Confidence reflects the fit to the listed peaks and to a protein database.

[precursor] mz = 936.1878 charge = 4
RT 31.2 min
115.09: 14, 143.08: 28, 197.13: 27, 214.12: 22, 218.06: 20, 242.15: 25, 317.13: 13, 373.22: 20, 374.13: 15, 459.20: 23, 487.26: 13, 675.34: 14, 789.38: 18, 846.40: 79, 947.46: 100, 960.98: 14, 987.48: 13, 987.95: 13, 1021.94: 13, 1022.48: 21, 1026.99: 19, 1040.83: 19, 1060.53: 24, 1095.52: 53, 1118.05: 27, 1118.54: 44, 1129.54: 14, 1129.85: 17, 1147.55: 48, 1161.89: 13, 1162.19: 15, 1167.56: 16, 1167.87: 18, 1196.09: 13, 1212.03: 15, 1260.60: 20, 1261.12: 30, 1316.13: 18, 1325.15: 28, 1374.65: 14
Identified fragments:
373.22	y_3 +PTR
487.26	y_4 +N
675.34	y_6 +ST
789.38	y_7 +N
846.40	y_8 +G
947.46	y_9 +T
1060.53	y_10 +I
1147.55	y_11 +S
1118.05	y_21^2+
1196.09	y_23^2+ +GV
1260.60	y_24^2+ +E
1040.83	y_30^3+
1129.54	y_32^3+ +CY
143.08	b_2 +AA
242.15	b_3 +V
459.20	b_5 +NC
1316.13	y_25-NH3^2+
115.09	a_2
214.12	int(VN)
218.06	int(NC)
317.13	int(VNC)
374.13	int(GSND)
Peptide call: AAVNCYGSNDVQEGVAIMHHEGVNVSITGNSTNPTR, probability 0.90
Modifications: none; Chemical formula: C154H245N49O56S2; Monoisotopic mass: 3740.7271 Da; Explained intensity: 61%; Organism: Eubacterium maltosivorans; Neutral mass: 3740.722 Da

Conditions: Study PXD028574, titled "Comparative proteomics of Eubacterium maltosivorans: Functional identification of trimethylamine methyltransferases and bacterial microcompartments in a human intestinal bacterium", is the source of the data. The sample analysed here came from Eubacterium maltosivorans. The protease used was trypsin. For these measurements the instrument was Orbitrap Exploris 480 and fragmentation was done by HCD.